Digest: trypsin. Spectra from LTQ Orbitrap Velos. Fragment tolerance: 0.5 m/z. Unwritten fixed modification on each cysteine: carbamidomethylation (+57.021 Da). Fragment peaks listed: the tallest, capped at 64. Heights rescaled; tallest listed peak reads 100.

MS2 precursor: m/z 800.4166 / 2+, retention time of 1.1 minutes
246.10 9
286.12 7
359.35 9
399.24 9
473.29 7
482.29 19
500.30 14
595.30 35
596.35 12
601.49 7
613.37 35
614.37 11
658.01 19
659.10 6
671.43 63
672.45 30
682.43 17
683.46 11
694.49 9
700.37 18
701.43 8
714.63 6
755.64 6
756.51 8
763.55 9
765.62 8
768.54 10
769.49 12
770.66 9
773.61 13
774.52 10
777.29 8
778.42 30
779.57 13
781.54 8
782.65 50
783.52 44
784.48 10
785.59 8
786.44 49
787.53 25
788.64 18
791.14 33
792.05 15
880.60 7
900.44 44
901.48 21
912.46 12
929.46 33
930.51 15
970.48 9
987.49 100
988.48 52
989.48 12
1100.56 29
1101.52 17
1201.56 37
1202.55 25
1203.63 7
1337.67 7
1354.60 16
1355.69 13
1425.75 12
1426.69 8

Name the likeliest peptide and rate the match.
GDIITLSNDPTNLAR
Reliability: high, 99%

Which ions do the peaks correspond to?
{"987.49": "y9", "671.43": "y6", "988.48": "y9 13C", "786.44": "y7", "900.44": "y8", "1201.56": "y11", "595.30": "b6-H2O", "613.37": "b6", "929.46": "b9", "791.14": "prec-H2O++", "672.45": "y6 13C", "1100.56": "y10", "1202.55": "y11 13C", "787.53": "y7 13C", "901.48": "y8 13C", "482.29": "b5-H2O", "658.01": "y12++", "700.37": "b7", "1101.52": "y10 13C", "682.43": "b7-H2O", "1354.60": "b13", "930.51": "b9 13C", "500.30": "b5", "1355.69": "b13 13C", "1425.75": "b14", "596.35": "b6-H2O 13C", "912.46": "b9-NH3", "614.37": "b6 13C", "399.24": "b4", "359.35": "y3", "246.10": "y2", "970.48": "y9-NH3", "1426.69": "b14 13C", "701.43": "b7 13C", "286.12": "b3", "473.29": "y4", "601.49": "y11++", "1337.67": "b13-NH3", "714.63": "y13++"}

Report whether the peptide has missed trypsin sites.
None present.